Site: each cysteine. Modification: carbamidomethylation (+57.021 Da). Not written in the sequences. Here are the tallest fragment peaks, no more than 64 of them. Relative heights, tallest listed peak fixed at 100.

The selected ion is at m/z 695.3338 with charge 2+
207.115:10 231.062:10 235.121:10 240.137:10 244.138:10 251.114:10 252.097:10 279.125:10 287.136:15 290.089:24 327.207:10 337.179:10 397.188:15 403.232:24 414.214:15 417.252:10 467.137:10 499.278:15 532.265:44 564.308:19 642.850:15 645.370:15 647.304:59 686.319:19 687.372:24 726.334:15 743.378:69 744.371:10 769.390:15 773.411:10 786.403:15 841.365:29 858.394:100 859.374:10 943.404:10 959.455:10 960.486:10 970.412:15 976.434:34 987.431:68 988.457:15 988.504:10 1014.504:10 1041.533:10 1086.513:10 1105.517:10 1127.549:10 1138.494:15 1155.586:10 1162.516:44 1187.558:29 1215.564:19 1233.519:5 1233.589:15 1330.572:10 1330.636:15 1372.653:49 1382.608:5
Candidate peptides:
- RAGELTDDEVER, 99%
PTMs: none
Molecular formula: C55H92N18O24
Theoretical neutral mass: 1388.6532 Da
Precursor mass error: -0.1 ppm
Share of listed intensity explained: 56%
Cleavages seen: 9 of 11
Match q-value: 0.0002
Order not fixed by the main ion series: L5-D7
Explained peaks:
231.062  int DD
287.136  y2-NH3
397.188  b4-NH3
403.232  y3
414.214  b4
532.265  y4
647.304  y5
686.319  p-H2O(2+)
726.334  b7-NH3
743.378  b7
841.365  b8-NH3
858.394  b8
959.455  y8-NH3
970.412  b9-NH3
987.431  b9
1086.513  b10
1105.517  y9
1162.516  y10
1187.558  a11
1215.564  b11
1233.589  y11

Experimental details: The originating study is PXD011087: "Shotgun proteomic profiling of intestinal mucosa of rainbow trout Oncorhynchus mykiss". This sample is of Oncorhynchus mykiss origin. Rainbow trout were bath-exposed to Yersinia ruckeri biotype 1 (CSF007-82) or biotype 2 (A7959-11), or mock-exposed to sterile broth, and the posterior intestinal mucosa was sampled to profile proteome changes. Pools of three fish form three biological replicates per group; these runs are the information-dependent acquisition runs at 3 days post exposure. Experimental condition: material: posterior intestinal mucosa; treatment: Yersinia ruckeri biotype 1 (CSF007-82) bath exposure; time: 3 days post exposure; extract: FASP tryptic digest. Cleavage enzyme: trypsin. Instrument for these spectra: TripleTOF 5600.